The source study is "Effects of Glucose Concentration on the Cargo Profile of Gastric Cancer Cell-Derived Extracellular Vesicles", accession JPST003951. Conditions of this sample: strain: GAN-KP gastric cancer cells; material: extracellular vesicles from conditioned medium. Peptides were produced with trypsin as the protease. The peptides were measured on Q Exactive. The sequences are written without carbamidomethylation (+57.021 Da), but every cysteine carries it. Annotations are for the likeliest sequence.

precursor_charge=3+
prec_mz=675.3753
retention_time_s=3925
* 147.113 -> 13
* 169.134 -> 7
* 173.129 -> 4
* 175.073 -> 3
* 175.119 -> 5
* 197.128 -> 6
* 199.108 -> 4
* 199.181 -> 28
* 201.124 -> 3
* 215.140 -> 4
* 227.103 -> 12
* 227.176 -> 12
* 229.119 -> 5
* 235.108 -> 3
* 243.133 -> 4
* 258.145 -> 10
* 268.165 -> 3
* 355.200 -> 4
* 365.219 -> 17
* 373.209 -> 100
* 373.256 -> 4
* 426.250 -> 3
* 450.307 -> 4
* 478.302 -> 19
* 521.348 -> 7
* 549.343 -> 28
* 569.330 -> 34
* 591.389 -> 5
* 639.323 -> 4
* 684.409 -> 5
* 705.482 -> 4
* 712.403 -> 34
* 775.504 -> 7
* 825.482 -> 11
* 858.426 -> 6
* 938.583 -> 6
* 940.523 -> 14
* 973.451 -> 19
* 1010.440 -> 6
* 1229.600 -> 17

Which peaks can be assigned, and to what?
147.11,y1
373.21,y3
569.33,y5
858.43,y8
973.45,y9
227.18,b2
478.30,b5
591.39,b6
775.50,b8
938.58,b9
258.15,y2-18
355.20,y3-18
199.18,a2
450.31,a5
169.13,int(PV-28)
175.07,int(SS)
197.13,int(PV)
199.11,int(PE-28)
201.12,int(LD-28)
227.10,int(PE)
229.12,int(LD)
235.11,int(AY)
268.17,int(PGL)
365.22,int(LPPG)
549.34,int(PPGLLA)

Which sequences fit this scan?
#1 ILPPGLLAYLDSSDPVPEK | 0.99

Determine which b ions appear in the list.
b2, b5, b6, b8 and b9.